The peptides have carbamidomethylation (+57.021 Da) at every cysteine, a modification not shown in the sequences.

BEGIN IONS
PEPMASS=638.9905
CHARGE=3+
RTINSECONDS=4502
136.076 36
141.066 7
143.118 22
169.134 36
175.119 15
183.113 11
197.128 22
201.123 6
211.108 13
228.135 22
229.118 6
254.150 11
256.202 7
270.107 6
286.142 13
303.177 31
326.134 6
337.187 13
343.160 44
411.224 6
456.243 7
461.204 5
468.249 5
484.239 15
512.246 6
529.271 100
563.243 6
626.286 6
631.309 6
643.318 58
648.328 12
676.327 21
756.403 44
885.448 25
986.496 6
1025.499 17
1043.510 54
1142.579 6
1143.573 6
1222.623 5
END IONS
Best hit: LNDLGYPVGTELNPEQR
Reliability: 99%
Runners-up: none in contention
PTMs: none
Elemental formula: C83H131N23O29
Matched intensity: 84%
Bond coverage: 13 of 16
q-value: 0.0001
From protein: DNA-directed RNA polymerase subunit alpha (rpoA, A0AB36S1A3)
Observed mass: 1913.950 Da
Matched peaks:
529.271,y4
643.318,y5
1043.510,y9
343.160,b3
756.403,y6
169.134,internal PV-CO
136.076,Y immonium
303.177,y2
885.448,y7
197.128,internal PV
228.135,b2
676.327,b6
1025.499,y9-H2O
484.239,internal PVGTE
175.119,y1
211.108,b2-NH3
254.150,internal PVG
456.243,b4
986.496,y8
1143.573,y10 isotope
626.286,y5-NH3
229.118,internal DL
326.134,b3-NH3
512.246,y4-NH3
201.123,internal DL-CO
1142.579,y10
1222.623,y11-NH3

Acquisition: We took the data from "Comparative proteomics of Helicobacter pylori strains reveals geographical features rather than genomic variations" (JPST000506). Experimental condition: organism: Helicobacter pylori. Protein digestion was performed with trypsin.